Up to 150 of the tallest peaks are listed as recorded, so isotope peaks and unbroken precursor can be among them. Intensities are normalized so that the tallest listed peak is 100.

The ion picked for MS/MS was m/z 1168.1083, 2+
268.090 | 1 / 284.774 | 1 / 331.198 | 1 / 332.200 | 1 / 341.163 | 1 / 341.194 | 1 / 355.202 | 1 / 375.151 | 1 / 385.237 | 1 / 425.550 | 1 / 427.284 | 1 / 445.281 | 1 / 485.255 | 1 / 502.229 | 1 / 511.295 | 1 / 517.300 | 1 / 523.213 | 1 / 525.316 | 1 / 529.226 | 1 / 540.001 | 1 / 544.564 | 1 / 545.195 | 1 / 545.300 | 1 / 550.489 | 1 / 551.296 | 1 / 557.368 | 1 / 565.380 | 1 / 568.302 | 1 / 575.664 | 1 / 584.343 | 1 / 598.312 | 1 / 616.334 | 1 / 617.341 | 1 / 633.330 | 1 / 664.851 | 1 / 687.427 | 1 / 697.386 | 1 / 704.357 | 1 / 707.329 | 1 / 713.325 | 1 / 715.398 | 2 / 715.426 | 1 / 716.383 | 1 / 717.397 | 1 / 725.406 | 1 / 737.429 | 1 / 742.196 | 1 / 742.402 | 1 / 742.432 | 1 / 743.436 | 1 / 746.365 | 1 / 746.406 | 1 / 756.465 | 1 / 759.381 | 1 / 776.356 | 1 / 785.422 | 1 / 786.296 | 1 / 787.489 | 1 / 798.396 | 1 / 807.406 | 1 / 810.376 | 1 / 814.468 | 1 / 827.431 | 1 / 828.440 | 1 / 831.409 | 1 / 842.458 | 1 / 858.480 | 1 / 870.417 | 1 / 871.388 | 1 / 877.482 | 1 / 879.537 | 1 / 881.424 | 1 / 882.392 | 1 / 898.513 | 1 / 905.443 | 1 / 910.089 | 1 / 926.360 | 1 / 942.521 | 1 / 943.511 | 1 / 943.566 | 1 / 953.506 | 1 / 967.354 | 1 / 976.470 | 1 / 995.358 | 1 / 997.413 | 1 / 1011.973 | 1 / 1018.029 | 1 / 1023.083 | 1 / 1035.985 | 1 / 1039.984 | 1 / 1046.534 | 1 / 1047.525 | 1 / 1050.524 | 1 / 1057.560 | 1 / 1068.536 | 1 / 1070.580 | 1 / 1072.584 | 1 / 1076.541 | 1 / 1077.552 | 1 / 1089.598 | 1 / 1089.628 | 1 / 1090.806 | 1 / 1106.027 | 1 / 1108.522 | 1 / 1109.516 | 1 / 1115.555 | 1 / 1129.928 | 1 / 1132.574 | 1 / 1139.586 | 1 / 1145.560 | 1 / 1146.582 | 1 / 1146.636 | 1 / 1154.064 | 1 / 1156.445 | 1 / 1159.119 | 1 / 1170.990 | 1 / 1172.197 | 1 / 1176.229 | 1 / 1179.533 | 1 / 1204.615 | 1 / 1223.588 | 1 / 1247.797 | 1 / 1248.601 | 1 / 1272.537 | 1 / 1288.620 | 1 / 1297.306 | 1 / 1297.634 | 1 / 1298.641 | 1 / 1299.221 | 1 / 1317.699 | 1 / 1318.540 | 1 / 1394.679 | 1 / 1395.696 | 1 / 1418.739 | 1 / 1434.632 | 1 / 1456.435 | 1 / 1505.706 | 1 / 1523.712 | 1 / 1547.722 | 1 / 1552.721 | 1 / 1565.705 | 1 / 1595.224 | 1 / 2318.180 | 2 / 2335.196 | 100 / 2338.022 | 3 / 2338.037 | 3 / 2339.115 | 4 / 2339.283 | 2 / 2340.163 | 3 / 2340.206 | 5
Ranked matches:
  TSIKDAVVQFNGGC[+57.0215]TAEIISPK [60%]
  something unlisted [40%]
Peaks accounted for:
m/z 331.198: y3+
m/z 557.368: y5+
m/z 858.480: y8+
m/z 1132.574: y11+
m/z 545.300: b5+
m/z 616.334: b6+
m/z 715.398: b7+
m/z 814.468: b8+
m/z 942.521: b9+
m/z 1089.598: b10+
m/z 1317.699: b13+
m/z 1046.534: b20++
m/z 1115.555: y11-NH3+
m/z 598.312: b6-H2O+
m/z 697.386: b7-H2O+
m/z 1072.584: b10-NH3+
m/z 881.424: b17-NH3++
m/z 517.300: a5+
m/z 1159.119: precursor-H2O++
m/z 2335.196: precursor+
m/z 617.341: b6+ 13C

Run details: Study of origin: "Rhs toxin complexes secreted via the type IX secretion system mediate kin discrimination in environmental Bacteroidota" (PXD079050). The sample under study is from Chryseobacterium nematophagum. Sample conditions: material: culture supernatant (secreted proteins); genotype: wild type; time: overnight culture; extract: TCA precipitation. Proteins were cut into peptides with trypsin. What were the spectra measured on? timsTOF HT.